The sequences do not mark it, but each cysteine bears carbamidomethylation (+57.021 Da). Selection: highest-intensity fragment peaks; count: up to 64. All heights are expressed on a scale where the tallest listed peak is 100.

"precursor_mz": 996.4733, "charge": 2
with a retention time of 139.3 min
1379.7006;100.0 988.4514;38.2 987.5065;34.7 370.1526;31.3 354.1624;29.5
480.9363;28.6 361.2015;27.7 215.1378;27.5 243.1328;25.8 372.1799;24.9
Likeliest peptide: TMHNEGNYIISLGNLCR, probability 0.60
Fragment matches: 1379.7006 is y12, 370.1526 is b3

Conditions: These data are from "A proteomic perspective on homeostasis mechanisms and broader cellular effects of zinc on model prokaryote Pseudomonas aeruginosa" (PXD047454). The sample was sourced from Pseudomonas aeruginosa PAO1. Proteins were cut into peptides with trypsin. The instrument used was Q Exactive.